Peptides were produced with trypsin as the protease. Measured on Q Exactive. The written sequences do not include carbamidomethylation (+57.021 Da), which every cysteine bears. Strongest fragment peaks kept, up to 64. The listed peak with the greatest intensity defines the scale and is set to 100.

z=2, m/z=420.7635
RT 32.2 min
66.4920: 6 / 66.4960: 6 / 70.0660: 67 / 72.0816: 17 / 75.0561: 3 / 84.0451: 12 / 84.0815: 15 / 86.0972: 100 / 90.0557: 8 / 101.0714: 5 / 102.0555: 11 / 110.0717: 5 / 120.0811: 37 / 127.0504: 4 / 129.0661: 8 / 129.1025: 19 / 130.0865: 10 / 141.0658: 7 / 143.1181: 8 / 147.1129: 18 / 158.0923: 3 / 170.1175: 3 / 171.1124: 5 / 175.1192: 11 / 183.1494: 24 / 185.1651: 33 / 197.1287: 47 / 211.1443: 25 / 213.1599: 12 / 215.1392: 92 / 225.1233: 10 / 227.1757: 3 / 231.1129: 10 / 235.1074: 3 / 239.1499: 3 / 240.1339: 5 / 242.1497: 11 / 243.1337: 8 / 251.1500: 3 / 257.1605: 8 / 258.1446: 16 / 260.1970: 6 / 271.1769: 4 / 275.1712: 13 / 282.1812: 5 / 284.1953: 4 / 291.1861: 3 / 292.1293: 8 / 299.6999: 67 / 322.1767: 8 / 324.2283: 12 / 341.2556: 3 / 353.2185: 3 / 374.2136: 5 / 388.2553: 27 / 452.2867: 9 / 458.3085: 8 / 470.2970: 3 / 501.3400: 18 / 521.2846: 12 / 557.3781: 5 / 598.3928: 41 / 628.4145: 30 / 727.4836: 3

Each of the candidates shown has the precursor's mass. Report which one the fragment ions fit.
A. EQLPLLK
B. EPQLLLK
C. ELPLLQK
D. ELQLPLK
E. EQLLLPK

Option C.

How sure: 0.95
Fragment annotation:
y(1): 147.1129
y(2): 275.1712
y(3): 388.2553
y(4): 501.3400
y(5): 598.3928
y(5) 2+: 299.6999
b(2): 243.1337
y(1)-H2O: 129.1025
y(1)-NH3: 130.0865
y(2)-H2O: 257.1605
y(2)-NH3: 258.1446
y(5)-NH3 2+: 291.1861
b(2)-H2O: 225.1233
b(3)-H2O: 322.1767
a(1): 102.0555
a(2): 215.1392
int(LP-CO): 183.1494
int(LP): 211.1443
int(LL): 227.1757
int(LQ): 242.1497
int(LPL): 324.2283
int(PLLQ): 452.2867
immonium P: 70.0660
immonium E-H2O: 84.0451
immonium K-NH3: 84.0815
immonium L/I: 86.0972
immonium Q: 101.0714